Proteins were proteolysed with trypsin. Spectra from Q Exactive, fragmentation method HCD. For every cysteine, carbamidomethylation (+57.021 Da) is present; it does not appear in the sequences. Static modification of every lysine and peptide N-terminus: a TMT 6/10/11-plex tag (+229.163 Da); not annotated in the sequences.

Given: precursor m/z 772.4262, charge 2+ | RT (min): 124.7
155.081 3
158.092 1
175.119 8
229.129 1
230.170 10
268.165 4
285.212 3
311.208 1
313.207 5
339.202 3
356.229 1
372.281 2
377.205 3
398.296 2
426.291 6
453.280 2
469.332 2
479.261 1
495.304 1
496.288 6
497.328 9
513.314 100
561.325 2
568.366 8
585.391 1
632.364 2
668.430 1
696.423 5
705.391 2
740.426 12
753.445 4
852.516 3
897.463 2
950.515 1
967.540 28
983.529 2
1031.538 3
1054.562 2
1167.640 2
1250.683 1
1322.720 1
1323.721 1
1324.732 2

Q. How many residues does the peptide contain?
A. It contains 13 residues.

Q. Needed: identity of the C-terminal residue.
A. Arginine (R)

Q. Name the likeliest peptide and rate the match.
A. M[Oxidation]LAAQGVDPGLAR
Conf.: 99%
Competing matches: none

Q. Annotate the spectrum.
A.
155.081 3 internal-PG
158.092 1 y1-NH3
175.119 8 y1
229.129 1 y2-NH3
230.170 10 tag ion
268.165 4 internal-PGL
285.212 3 ?
311.208 1 ?
313.207 5 ?
339.202 3 internal-PGLA
356.229 1 ?
372.281 2 ?
377.205 3 b1
398.296 2 ?
426.291 6 b2-CH4SO
453.280 2 ?
469.332 2 ?
479.261 1 ?
495.304 1 ?
496.288 6 y5-NH3
497.328 9 b3-CH4SO
513.314 100 y5
561.325 2 b3
568.366 8 b4-CH4SO
585.391 1 ?
632.364 2 b4
668.430 1 ?
696.423 5 b5-CH4SO
705.391 2 ?
740.426 12 parent-CH4SO^2
753.445 4 b6-CH4SO
852.516 3 b7-CH4SO
897.463 2 ?
950.515 1 ?
967.540 28 b8-CH4SO
983.529 2 y10
1031.538 3 b8
1054.562 2 y11
1167.640 2 y12
1250.683 1 ?
1322.720 1 ?
1323.721 1 ?
1324.732 2 ?

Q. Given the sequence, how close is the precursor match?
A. The calculated value is m/z 772.4268, and the resulting error is -0.8 ppm.

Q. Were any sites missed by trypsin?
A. Missed cleavages: none.

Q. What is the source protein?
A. Thymidine phosphorylase (TYMP, P19971), residues 346 to 358.